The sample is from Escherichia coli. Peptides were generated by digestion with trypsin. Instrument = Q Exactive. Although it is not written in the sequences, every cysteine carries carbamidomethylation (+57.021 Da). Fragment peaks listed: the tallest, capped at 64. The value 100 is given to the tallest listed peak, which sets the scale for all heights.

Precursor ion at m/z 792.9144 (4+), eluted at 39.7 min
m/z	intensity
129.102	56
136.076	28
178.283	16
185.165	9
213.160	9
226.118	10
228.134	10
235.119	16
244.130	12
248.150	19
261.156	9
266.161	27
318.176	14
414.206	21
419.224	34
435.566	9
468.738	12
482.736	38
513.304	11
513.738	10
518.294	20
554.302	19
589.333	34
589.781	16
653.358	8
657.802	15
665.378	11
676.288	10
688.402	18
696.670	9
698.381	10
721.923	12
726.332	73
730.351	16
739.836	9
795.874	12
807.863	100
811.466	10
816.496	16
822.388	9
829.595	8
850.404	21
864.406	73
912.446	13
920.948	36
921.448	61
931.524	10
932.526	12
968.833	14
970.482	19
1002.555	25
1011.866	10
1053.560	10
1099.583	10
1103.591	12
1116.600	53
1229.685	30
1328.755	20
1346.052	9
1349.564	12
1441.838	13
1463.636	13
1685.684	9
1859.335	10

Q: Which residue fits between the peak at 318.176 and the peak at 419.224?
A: The distance between the peaks is 101.048, which fits the residue mass of threonine (T), 101.048.

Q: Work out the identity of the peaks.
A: 261.16 (y2) | 318.18 (y3) | 419.22 (y4) | 518.29 (y5) | 589.33 (y6) | 688.40 (y7) | 816.50 (y8) | 931.52 (y9) | 1002.56 (y10) | 1116.60 (y11) | 1229.69 (y12) | 1328.76 (y13) | 1441.84 (y14) | 1053.56 (y20++) | 266.16 (b2) | 730.35 (b6) | 414.21 (b7++) | 482.74 (b8++) | 589.78 (b10++) | 726.33 (b13++) | 807.86 (b14++) | 864.41 (b15++) | 920.95 (b16++) | 970.48 (b17++) | 129.10 (y1-H2O) | 244.13 (y2-NH3) | 1099.58 (y11-NH3) | 248.15 (b2-H2O) | 185.17 (IV-CO internal) | 213.16 (IV internal) | 228.13 (LN internal) | 235.12 (PH internal) | 136.08 (Y immonium) | 921.45 (b16++ 13C)

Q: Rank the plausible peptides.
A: HKAEYTPHVDTGDYIIVLNADKVAVTGNK, almost certain, 99%

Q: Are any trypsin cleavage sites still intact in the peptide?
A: 2 missed: after K2 and K22.

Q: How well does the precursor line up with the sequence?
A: Computed m/z 792.9136, giving +1.1 ppm error.

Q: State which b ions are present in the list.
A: b2, b6, b7, b8, b10, b13, b14, b15, b16 and b17.